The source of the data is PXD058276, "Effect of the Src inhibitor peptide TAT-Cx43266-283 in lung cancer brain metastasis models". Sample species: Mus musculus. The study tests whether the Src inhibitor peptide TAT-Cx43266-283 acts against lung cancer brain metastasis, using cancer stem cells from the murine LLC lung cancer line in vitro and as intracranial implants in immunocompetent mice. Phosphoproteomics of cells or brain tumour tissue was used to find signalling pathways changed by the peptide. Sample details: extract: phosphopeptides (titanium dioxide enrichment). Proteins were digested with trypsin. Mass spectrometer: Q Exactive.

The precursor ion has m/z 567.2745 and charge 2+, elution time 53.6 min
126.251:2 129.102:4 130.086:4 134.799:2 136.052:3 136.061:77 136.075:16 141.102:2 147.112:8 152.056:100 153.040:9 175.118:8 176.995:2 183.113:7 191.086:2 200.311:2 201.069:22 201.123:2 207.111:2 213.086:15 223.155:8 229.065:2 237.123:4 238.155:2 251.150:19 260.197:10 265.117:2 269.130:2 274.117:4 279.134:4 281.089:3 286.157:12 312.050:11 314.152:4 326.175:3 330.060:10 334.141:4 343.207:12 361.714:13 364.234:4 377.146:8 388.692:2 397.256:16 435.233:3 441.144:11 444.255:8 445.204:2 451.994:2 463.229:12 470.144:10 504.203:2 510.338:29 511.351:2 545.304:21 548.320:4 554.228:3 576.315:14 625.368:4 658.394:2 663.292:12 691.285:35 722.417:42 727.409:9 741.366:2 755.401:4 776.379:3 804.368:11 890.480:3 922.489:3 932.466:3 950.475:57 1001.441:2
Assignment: IS(+79.97)MPDLHLK, 99%
Modified residues: phosphorylation on S2 | Error: -0.6 ppm | Bond coverage: 7 of 8 | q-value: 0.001 | Species: Mus musculus | Measured neutral mass: 1132.534 Da | Stretches of unproven order: I1-S2
Ion assignments: 722.42 (y6) | 510.34 (y4) | 397.26 (y3) | 361.71 (y6++) | 260.20 (y2) | 147.11 (y1) | 183.11 (b2-H3PO4) | 314.15 (b3-H3PO4) | 130.09 (y1-NH3) | 129.10 (y1-H2O) | 625.37 (y5) | 281.09 (b2) | 922.49 (y8-H3PO4) | 776.38 (b7-H3PO4) | 388.69 (b7-H3PO4++)